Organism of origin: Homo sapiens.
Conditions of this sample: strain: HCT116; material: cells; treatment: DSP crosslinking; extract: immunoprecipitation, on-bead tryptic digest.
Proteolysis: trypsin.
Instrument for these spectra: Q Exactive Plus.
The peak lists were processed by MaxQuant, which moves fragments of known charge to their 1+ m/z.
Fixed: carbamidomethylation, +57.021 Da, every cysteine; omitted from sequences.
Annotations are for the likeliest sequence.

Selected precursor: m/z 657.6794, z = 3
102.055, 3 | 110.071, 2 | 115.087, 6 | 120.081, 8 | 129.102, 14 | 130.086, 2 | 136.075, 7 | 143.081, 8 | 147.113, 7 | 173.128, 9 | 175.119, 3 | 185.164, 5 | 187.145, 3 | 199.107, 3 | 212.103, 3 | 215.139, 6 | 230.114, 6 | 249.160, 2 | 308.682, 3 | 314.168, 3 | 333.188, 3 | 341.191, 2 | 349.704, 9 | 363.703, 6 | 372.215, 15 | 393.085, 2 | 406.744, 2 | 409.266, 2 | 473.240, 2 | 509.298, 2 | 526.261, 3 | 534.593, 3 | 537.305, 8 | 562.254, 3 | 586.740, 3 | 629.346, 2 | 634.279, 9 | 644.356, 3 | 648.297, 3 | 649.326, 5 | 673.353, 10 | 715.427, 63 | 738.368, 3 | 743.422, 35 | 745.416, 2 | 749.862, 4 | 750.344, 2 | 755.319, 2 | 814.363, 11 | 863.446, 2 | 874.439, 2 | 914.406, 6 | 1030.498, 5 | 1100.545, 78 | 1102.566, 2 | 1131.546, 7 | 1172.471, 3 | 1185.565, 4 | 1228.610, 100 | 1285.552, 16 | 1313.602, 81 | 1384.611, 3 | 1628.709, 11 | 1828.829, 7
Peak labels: {"Imm-E": 102.055, "b2++": 129.102, "y1-NH3": 130.086, "Imm-Y": 136.075, "y1": 147.113, "b5-NH3++": 314.168, "b6-NH3++": 363.703, "b6++": 372.215, "y3": 473.240, "b5": 644.356, "y5": 673.353, "a6": 715.427, "b6": 743.422, "y9": 1131.546, "y10": 1228.610}
Potential peptides:
* KKCNLVPTDEITVYYK (99%)
PTMs: only the fixed ones
Share of listed intensity explained: 43%
Cleavages seen: 7 of 15
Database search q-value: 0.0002
Protein: Isoleucine--tRNA ligase, cytoplasmic (IARS1, P41252)
Taxon: Homo sapiens